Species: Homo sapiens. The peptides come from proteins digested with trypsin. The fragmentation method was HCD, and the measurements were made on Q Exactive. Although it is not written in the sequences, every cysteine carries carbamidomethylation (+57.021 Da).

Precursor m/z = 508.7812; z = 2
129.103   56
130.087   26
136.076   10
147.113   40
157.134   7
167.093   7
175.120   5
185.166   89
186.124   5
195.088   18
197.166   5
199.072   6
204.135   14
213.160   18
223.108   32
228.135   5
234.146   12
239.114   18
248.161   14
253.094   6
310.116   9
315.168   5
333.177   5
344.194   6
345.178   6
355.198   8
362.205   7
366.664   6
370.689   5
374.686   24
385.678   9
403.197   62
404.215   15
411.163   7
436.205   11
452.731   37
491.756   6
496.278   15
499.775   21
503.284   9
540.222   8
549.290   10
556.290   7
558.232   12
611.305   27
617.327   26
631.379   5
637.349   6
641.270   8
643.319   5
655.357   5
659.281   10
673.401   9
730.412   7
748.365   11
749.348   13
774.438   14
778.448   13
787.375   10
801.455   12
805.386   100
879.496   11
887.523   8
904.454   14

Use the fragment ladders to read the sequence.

The precursor ion (m/z 508.7812, charge 2+) has a neutral mass of 1015.548 Da.

The y ions, taken from the C-terminus, build up from water plus a proton (19.018):
y1 147.113: +128.095 = K
y2 234.146: +87.033 = S
y3 362.205: +128.059 = Q
y ion 631.379: +269.174 = a gap that fits L/I + R (order open)
y ion 778.448: +147.069 = F
y ion 879.496: +101.048 = T
How far from the last y ion to MH+? 137.06 = H

For the b series, read from the N-terminus and start from a proton (1.007):
b2 239.114: +238.107 = a gap that fits H + T (order open)
b ion 556.290: +317.176 = a stretch of undetermined residues
b ion 655.357: +99.067 = V
Step from the final b ion to the whole peptide (MH+ - H2O): 343.19 = a stretch of undetermined residues

Joining the ladders at b 556.290 and y 631.379: 170.11 = a gap that fits A + V, or G + L/I (order open)

These steps get as far as HTF[gap 170.11]VQSK, leaving the gaps open.

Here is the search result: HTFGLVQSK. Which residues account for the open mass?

- GL: calculated 170.106, observed 170.11
Calculated mass 1015.545 Da; observed 1015.548 Da.

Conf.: very strong, 99%
Explained peaks: {"y1-H2O": 129.10, "y1": 147.11, "y1-NH3": 130.09, "precursor-H2O 2+": 499.78, "b2": 239.11, "y7": 778.45, "y2": 234.15, "y8": 879.50, "b5": 556.29, "y3": 362.21, "y3-NH3": 345.18, "b6-H2O": 637.35, "y3-H2O": 344.19, "y6": 631.38, "b6": 655.36}